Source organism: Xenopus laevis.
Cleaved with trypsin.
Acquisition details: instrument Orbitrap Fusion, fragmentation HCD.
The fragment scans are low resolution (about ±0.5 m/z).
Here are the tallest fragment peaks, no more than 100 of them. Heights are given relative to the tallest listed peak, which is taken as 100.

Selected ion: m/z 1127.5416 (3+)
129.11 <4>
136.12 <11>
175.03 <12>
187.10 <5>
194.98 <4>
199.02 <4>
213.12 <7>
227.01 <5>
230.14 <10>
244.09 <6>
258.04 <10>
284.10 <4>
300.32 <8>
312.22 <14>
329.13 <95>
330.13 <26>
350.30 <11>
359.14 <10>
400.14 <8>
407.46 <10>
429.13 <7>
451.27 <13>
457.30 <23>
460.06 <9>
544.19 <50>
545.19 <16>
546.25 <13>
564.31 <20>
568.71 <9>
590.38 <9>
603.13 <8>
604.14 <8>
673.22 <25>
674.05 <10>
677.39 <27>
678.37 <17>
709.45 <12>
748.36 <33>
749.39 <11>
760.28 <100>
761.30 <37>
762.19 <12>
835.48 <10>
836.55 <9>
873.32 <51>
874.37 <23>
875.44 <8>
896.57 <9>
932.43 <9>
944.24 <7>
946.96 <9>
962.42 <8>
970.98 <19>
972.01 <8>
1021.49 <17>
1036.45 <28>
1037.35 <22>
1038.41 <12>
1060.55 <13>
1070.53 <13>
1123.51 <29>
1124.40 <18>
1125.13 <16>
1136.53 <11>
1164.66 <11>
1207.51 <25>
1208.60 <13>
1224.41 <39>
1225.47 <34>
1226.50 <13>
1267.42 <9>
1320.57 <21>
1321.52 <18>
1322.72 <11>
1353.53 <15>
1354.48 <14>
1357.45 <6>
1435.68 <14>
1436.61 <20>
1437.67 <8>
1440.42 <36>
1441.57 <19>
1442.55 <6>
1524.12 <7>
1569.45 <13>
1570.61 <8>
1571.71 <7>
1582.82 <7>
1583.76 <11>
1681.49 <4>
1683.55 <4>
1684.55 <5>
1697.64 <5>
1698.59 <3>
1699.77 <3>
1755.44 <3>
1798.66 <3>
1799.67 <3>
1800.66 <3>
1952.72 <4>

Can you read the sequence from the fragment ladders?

The precursor ion (m/z 1127.5416, charge 3+) has a neutral mass of 3379.603 Da.

y ions: C-terminus first, starting mass water plus a proton (19.018):
y1 175.03: +156.01 = R
y3 329.13: +154.10 = possibly G + P (order not shown)
y4 400.14: +71.01 = A
y5 457.30: +57.16 = G
y6 544.19: +86.89 = S
y7 673.22: +129.03 = E
y8 760.28: +87.06 = S
y9 873.32: +113.04 = L/I
y10 1036.45: +163.13 = Y
y11 1123.51: +87.06 = S
y12 1224.41: +100.90 = T
y13 1353.53: +129.12 = E
y14 1440.42: +86.89 = S
y16 1697.64: +257.22 = possibly A + W, or E + K/Q, or R + T (order not shown)
y17 1798.66: +101.02 = T
Gap between the last y ion and the whole peptide (MH+): 1581.95 = an unread stretch

b ladder from the N-terminus, baseline proton = 1.007:
b2 213.12: +212.11 = possibly D + P, or L/I + V (order not shown)
b4 451.27: +238.15 = possibly H + T (order not shown)
b5 564.31: +113.04 = L/I
b6 677.39: +113.08 = L/I
b7 748.36: +70.97 = A
b8 835.48: +87.12 = S
b? 1021.49: +186.01 = possibly W, or A + D, or E + G, or S + V (order not shown)
b? 1136.53: +115.04 = D
b? 1207.51: +70.98 = A
b? 1320.57: +113.06 = L/I
b? 1435.68: +115.11 = D
b? 1582.82: +147.14 = F

What the steps support is (212.11 Da)(238.15 Da)LLAS(186.01 Da)DALDFT(257.22 Da)SETSYLSESGA(154.10 Da)R; they leave the rest open. Leu and Ile weigh the same, so both are written L.

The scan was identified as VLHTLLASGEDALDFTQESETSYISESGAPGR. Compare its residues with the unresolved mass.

The gap of 212.11 is VL, calculated 212.152.
The gap of 238.15 is HT, calculated 238.107.
The gap of 186.01 is GE, calculated 186.064.
The gap of 257.22 is QE, calculated 257.101.
The gap of 154.10 is PG, calculated 154.074.
Total: 3379.606 Da calculated, 3379.603 Da from the precursor.

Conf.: 99%
Interpreted peaks:
- 136.12: immonium Y
- 175.03: y1
- 194.98: b2-H2O
- 213.12: b2
- 329.13: y3
- 400.14: y4
- 451.27: b4
- 457.30: y5
- 544.19: y6
- 545.19: y6 13C
- 564.31: b5
- 568.71: b11++
- 604.14: b12++
- 673.22: y7
- 674.05: y7 13C
- 677.39: b6
- 748.36: b7
- 749.39: b7 13C
- 760.28: y8
- 761.30: y8 13C
- 835.48: b8
- 873.32: y9
- 874.37: y9 13C
- 962.42: b18-NH3++ or b18-H2O++
- 970.98: b18++
- 1021.49: b10
- 1036.45: y10
- 1037.35: y10 13C
- 1123.51: y11
- 1124.40: y11 13C
- 1136.53: b11
- 1207.51: b12
- 1208.60: b12 13C
- 1224.41: y12
- 1225.47: y12 13C
- 1320.57: b13
- 1321.52: b13 13C
- 1353.53: y13
- 1435.68: b14
- 1440.42: y14
- 1441.57: y14 13C
- 1582.82: b15
- 1697.64: y16
- 1698.59: y16 13C
- 1798.66: y17
- 1799.67: y17 13C